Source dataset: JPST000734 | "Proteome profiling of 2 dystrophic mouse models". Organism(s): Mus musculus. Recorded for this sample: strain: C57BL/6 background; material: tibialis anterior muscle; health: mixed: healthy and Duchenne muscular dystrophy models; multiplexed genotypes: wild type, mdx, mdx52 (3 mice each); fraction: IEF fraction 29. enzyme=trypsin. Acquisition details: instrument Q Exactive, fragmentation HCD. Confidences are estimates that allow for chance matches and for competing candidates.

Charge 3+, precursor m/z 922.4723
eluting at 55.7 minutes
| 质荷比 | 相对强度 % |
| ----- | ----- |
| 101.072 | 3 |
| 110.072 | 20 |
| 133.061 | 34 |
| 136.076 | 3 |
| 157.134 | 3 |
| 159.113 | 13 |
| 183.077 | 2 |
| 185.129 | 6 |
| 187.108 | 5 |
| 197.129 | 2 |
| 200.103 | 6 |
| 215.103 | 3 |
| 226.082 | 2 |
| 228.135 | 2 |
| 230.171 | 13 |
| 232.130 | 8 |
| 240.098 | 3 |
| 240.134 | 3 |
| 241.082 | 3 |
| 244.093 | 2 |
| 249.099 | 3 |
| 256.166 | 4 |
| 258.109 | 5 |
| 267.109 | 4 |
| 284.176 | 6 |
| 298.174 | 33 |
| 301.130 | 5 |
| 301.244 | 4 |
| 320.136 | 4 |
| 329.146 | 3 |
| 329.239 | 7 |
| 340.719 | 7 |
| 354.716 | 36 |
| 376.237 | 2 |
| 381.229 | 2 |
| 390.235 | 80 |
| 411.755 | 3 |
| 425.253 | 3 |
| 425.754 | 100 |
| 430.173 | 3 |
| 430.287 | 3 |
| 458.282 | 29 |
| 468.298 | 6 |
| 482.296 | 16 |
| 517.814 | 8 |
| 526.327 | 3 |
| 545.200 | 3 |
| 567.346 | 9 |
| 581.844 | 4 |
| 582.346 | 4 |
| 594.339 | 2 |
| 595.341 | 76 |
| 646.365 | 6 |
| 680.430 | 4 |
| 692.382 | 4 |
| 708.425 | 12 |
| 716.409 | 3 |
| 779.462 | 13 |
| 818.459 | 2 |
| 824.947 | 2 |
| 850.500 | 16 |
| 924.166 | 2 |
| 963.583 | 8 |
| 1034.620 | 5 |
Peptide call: (tmt)-VEHIAALAQELNELDYHEAASVN 0.99
Formula: C118[13C]4H190N31[15N]O41
Precursor mass error: +2.9 ppm
Share of listed intensity explained: 91%
Bonds covered: 12 of 22
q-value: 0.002
Source protein: Alpha-actinin-3 (Actn3, O88990)
Taxon: Mus musculus
Residues the ladder does not order: L11-S21
Peak labels: 133.061 -> y1+ | 232.130 -> y2+ | 329.239 -> b1+ | 458.282 -> b2+ | 595.341 -> b3+ | 298.174 -> b3++ | 708.425 -> b4+ | 354.716 -> b4++ | 779.462 -> b5+ | 390.235 -> b5++ | 850.500 -> b6+ | 425.754 -> b6++ | 963.583 -> b7+ | 482.296 -> b7++ | 1034.620 -> b8+ | 517.814 -> b8++ | 581.844 -> b9++ | 646.365 -> b10++ | 215.103 -> y2-NH3+ | 381.229 -> b5-H2O++ | 301.244 -> a1+ | 430.287 -> a2+ | 567.346 -> a3+ | 680.430 -> a4+ | 157.134 -> internal IA-CO | 159.113 -> internal SV-CO | 185.129 -> internal IA | 187.108 -> internal SV | 200.103 -> internal AQ | 226.082 -> internal NE-H2O | 228.135 -> internal LN | 240.098 -> internal QE-H2O | 244.093 -> internal NE | 249.099 -> internal EH-H2O | 256.166 -> internal IAA | 258.109 -> internal QE | 267.109 -> internal EH | 301.130 -> internal YH | 329.146 -> internal AQE | 430.173 -> internal YHE | 545.200 -> internal DYHE | 101.072 -> imm. Q | 110.072 -> imm. H | 136.076 -> imm. Y | 230.171 -> tag ion | 582.346 -> b9++ M+1